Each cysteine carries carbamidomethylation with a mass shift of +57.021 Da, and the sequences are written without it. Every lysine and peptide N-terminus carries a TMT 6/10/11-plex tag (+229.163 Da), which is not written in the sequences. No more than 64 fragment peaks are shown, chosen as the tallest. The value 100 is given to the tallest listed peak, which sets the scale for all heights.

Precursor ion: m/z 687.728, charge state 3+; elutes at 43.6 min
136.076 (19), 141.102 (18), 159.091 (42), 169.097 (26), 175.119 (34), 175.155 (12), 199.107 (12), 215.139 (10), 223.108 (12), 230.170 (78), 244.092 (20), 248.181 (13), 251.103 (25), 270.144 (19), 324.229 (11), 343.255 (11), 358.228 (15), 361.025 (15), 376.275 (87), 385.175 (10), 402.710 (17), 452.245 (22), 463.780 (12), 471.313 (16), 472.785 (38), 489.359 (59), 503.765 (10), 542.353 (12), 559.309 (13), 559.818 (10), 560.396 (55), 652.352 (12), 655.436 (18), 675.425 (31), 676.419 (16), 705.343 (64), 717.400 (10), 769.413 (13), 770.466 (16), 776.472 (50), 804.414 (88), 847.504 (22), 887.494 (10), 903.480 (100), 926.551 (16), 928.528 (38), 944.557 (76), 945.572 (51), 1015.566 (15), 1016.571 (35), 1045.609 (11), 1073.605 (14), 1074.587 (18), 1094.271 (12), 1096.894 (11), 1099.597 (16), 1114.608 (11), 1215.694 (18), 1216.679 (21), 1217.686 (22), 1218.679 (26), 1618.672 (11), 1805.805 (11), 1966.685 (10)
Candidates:
  QMTDVVLTPATDALK (confidence 0.99)
Modifications: only the fixed ones
Chemical formula: C85[13C]8H159N19[15N]2O28S
Explained intensity: 57%
Backbone bonds with an ion: 12 of 14
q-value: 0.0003
Source protein: Nuclear pore complex protein Nup93 (Nup93, Q8BJ71)
Stretches of unproven order: M2-D4
Fragment assignments:
903.48,b6
804.41,b5
376.28,y1
230.17,whole tag
944.56,y7
705.34,b4
489.36,y2
560.40,y3
776.47,y5
472.79,y7²⁺
1016.57,b7
675.43,y4
169.10,internal PA
847.50,y6
270.14,internal TPA
141.10,internal PA-CO
1099.60,b8-H2O
926.55,y7-H2O
358.23,b1
199.11,internal TP
463.78,y7-H2O²⁺
1045.61,y8
215.14,internal LT

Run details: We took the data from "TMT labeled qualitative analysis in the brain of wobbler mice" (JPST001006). Organism: Mus musculus. The study compares brain proteomes of wobbler mice, a model of amyotrophic lateral sclerosis (ALS), with wild-type littermates. Samples were TMT-labelled, pooled and fractionated at high pH; each run is one fraction of the pooled mixture. Conditions of this sample: material: brain; tmt mix: wobbler and wild type; fraction: 12. Enzymatic digestion was performed using trypsin. The instrument in this experiment was Q Exactive.